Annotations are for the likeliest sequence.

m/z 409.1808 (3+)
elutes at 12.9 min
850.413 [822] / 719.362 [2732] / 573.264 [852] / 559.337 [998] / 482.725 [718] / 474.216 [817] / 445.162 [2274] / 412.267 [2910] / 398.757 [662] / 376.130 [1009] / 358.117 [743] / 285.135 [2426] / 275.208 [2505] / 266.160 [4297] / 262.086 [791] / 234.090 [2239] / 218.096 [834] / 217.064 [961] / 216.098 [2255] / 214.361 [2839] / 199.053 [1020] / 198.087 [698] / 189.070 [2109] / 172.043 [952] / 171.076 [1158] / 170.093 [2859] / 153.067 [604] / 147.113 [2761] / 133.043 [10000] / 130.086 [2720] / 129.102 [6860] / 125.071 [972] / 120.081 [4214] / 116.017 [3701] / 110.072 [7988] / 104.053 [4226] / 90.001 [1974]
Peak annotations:
y1 +K	147.113
y2 +K	275.208
y3 +H	412.267
y4 +F	559.337
y5 +C[Carbamidomethyl]	719.362
y6 +M	850.413
y7++ +N	482.725
b2 +C[Carbamidomethyl]T	262.086
b3 +N	376.130
y1-H2O	129.102
y1-NH3	130.086
y7-NH3++	474.216
b3-H2O	358.117
a1	133.043
a2	234.090
TN-H2O internal	198.087
TN internal	216.098
HK internal	266.160
FH internal	285.135
C[Carbamidomethyl]FH internal	445.162
C[Carbamidomethyl]FHK internal	573.264
M immonium	104.053
H immonium	110.072
F immonium	120.081
Peptide: C[Carbamidomethyl]TNMC[Carbamidomethyl]FHKK
Certainty: 99%
Molecular formula: C50H80N16O14S3 | Calculated monoisotopic mass: 1224.5202 Da | Backbone bonds with an ion: 7 of 8 | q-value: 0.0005 | Neutral mass: 1224.521 Da

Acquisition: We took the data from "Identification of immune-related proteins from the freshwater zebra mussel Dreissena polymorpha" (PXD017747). Species of origin: Dreissena polymorpha. The peptides result from digestion with trypsin. Acquisition instrument: Q Exactive HF.